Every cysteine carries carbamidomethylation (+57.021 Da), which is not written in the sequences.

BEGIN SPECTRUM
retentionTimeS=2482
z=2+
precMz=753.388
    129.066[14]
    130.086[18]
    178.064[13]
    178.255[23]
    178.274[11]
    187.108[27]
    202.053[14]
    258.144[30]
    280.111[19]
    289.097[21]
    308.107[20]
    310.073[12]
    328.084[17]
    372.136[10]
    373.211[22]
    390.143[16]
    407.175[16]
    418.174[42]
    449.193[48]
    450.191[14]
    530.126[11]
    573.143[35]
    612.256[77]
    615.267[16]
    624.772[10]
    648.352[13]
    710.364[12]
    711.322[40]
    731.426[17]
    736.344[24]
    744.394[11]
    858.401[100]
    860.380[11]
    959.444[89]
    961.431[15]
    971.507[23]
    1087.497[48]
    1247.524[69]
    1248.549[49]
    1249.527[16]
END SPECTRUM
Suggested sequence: CFVKLPEGTTPEK (confidence 90%)
Chemical formula: C67H108N16O21S
Neutral mass: 1504.761 Da
Ion assignments: 373.211 (y3), 971.507 (y9), 308.107 (b2), 407.175 (b3), 648.352 (b5), 130.086 (y1-NH3), 258.144 (y2-H2O), 280.111 (a2)

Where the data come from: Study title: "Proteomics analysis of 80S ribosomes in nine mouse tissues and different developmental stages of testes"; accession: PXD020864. Origin (species): Mus musculus. Conditions of this sample: material: testis; time: 4 weeks postnatal; extract: 80S ribosome (monosome) proteins. The proteins had been digested by trypsin. Data were collected with HCD fragmentation on Orbitrap Fusion Lumos.